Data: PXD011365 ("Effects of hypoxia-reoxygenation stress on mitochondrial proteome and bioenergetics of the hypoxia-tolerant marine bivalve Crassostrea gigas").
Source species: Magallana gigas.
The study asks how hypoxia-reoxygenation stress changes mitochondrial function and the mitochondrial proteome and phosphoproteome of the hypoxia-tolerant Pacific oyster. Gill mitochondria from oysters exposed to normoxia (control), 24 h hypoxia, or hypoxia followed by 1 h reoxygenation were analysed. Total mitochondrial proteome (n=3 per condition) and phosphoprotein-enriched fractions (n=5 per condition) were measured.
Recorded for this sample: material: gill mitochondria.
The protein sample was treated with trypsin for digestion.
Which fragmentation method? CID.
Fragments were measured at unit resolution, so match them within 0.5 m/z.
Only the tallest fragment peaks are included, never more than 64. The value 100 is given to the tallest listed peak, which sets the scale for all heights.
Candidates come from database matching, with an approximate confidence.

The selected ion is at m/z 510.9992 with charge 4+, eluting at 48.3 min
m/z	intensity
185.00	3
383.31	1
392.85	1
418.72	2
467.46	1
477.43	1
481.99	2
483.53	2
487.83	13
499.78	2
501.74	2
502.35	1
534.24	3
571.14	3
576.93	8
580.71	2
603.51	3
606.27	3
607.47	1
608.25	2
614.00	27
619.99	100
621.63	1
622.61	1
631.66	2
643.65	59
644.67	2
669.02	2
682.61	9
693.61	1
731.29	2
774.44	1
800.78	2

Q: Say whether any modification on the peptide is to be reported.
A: Negative.

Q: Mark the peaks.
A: 619.99 y15+++, 643.65 y16+++, 576.93 y14+++, 606.27 y5, 603.51 b10++, 534.24 y13+++, 185.00 b2, 669.02 b11++, 800.78 y13++, 607.47 y5 13C

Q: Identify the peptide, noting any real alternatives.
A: LAEQAERYDEMVEAMKK (99%)